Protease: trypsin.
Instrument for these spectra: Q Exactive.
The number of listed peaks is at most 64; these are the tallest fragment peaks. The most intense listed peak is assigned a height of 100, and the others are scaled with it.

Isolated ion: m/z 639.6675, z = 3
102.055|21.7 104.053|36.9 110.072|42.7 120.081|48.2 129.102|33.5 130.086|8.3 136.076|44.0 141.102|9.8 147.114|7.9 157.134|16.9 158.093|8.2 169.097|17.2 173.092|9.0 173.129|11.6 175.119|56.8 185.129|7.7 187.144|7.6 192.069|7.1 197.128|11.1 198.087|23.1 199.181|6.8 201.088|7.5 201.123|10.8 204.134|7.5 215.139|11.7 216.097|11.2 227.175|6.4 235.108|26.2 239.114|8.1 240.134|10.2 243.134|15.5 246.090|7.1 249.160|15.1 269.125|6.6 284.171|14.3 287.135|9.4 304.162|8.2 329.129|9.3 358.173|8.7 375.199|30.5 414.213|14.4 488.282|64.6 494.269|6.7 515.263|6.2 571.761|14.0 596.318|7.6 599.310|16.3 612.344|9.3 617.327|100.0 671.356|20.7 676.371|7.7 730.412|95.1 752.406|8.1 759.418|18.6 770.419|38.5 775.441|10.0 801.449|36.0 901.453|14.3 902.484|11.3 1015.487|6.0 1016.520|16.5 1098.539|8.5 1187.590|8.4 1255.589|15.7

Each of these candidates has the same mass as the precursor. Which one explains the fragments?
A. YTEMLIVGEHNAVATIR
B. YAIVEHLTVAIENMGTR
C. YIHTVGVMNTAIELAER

C, peptide YIHTVGVMNTAIELAER.

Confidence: secure, 99%
Peaks accounted for: immonium E = 102.055, immonium M = 104.053, immonium H = 110.072, immonium Y = 136.076, internal AI-CO = 157.134, y1-NH3 = 158.093, internal TA = 173.092, internal TV-CO = 173.129, y1 = 175.119, internal AI = 185.129, internal NT-H2O = 198.087, internal AE = 201.088, internal TV = 201.123, internal IE-CO = 215.139, internal NT = 216.097, internal HT = 239.114, internal IE = 243.134, internal MN = 246.090, a2 = 249.160, y2-NH3 = 287.135, y2 = 304.162, y3-NH3 = 358.173, y3 = 375.199, b3 = 414.213, y4 = 488.282, b4 = 515.263, b5-H2O = 596.318, y5-H2O = 599.310, y5 = 617.327, b6 = 671.356, y6 = 730.412, y14^2 = 752.406, b7 = 770.419, y7 = 801.449, b8 = 901.453, y8 = 902.484, b9 = 1015.487, y9 = 1016.520, b10-H2O = 1098.539, b11 = 1187.590